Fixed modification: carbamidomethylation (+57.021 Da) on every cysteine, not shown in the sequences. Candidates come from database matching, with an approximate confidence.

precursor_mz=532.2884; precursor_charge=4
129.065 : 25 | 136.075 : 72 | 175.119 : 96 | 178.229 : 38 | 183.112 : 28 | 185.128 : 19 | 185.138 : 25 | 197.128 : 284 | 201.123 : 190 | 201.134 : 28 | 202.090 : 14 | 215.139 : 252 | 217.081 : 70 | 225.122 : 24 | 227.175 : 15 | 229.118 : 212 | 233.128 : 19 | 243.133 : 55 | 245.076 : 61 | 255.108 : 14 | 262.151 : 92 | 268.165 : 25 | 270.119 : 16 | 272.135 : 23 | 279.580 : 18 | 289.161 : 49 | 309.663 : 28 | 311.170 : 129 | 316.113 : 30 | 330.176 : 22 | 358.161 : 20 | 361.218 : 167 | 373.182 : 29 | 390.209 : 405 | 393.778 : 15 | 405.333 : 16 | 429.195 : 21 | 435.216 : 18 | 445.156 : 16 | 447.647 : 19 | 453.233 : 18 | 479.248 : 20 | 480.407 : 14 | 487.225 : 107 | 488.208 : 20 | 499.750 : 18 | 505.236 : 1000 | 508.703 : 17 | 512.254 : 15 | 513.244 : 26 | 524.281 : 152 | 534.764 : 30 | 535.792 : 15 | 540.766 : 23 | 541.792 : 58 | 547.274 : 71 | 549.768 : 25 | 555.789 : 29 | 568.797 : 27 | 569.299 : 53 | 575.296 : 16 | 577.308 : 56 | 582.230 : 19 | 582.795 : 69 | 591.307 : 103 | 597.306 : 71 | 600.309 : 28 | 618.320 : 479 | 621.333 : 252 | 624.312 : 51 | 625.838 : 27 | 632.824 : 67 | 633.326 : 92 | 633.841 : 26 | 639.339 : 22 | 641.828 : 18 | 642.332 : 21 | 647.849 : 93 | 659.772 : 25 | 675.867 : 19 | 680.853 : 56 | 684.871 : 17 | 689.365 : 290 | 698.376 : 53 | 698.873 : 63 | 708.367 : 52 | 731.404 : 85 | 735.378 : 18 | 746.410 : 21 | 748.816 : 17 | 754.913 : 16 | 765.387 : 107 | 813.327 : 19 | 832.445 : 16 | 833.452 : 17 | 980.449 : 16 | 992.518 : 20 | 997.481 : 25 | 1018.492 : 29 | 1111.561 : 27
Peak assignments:
y(4)	505.24
y(5)	618.32
y(3)	390.21
b(12)-H2O 2+	689.37
int. LT-H2O	197.13
int. LT	215.14
b(2)	229.12
a(2)	201.12
y(4)-H2O	487.23
b(10) 2+	591.31
y(1)	175.12
b(11) 2+	647.85
y(6)	731.40
b(9)-NH3 2+	547.27
int. DT	217.08
b(10)-NH3 2+	582.80
b(12) 2+ isotope	698.87
b(12) 2+	698.38
b(5)-NH3	624.31
y(2)	289.16
y(3)-NH3	373.18
b(9) 2+	555.79
y(5) 2+	309.66
y(5)-H2O	600.31
b(4)	513.24
b(8)	997.48
y(2)-NH3	272.14
b(11)-NH3 2+	639.34
y(4)-NH3	488.21
int. LA	185.13
b(7) 2+	435.22
y(7) isotope	833.45
y(7)	832.45
b(8)-NH3	980.45
b(13) 2+	754.91
int. LI	227.18
Call: DIFHKNNQLALTLIDTNR
Certainty: confident
Other contenders: -
Mods: none
Theoretical neutral mass: 2125.1280 Da
Error: -1.6 ppm
Intensity explained: 63%
Cleavages seen: 13 of 17
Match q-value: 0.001
Protein match: Receptor tyrosine-protein kinase erbB-2 (ERBB2, P04626)
Location: 171-188
Taxon: Homo sapiens
Measured neutral mass: 2125.124 Da
Order taken from the database: D1-I2, F3-H4, K5-N7

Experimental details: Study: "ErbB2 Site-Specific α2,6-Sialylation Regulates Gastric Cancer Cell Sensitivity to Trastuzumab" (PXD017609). The sample was sourced from Homo sapiens. Experimental condition: material: ErbB2 immunoprecipitate, gel band. The digestion used trypsin. These are HCD spectra acquired on Orbitrap Fusion.